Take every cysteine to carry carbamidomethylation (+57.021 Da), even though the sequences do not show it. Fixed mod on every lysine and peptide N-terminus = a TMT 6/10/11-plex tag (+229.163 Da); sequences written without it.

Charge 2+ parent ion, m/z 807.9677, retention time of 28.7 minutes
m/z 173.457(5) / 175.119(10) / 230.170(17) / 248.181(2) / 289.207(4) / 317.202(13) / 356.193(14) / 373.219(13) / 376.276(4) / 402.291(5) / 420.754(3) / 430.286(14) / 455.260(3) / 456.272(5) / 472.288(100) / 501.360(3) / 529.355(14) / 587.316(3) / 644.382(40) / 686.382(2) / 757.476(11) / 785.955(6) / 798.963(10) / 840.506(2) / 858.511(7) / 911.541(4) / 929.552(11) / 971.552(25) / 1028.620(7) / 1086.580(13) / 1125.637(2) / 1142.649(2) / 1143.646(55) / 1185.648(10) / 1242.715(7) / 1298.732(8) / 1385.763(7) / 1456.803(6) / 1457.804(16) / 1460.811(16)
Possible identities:
1. SLVDLTAVDVPTR	confident, 99%
Mods: only the fixed ones
Elemental formula: C68[13C]4H124N17[15N]O23
Calculated mass: 1613.9191 Da
Bond coverage: 10 of 12
Protein match: NADH dehydrogenase [ubiquinone] iron-sulfur protein 3, mitochondrial (NDUFS3, O75489)
Location: 110-122
Species: Homo sapiens
Precursor neutral mass: 1613.921 Da
Marked peaks: 472.288 (y4) | 1143.646 (b9) | 644.382 (b4) | 971.552 (y9) | 230.170 (intact tag) | 430.286 (b2) | 356.193 (y3-NH3) | 529.355 (b3) | 317.202 (b1) | 373.219 (y3) | 1086.580 (y10) | 929.552 (b7) | 175.119 (y1) | 798.963 (precursor-H2O 2+) | 1185.648 (y11) | 1298.732 (y12) | 858.511 (b6) | 1242.715 (b10) | 1028.620 (b8) | 402.291 (a2) | 911.541 (b7-H2O) | 289.207 (a1) | 587.316 (y5) | 455.260 (y4-NH3) | 501.360 (a3) | 686.382 (y6) | 1125.637 (b9-H2O) | 840.506 (b6-H2O)

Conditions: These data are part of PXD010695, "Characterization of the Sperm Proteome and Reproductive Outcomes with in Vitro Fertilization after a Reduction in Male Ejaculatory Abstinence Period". Species of origin: Homo sapiens. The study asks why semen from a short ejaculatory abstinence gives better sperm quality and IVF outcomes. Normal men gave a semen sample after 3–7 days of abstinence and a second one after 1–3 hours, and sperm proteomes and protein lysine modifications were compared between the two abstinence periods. Conditions of this sample: material: sperm from semen; clinical group: normal. The protease here was trypsin. MS/MS on Orbitrap Fusion, fragmentation by HCD.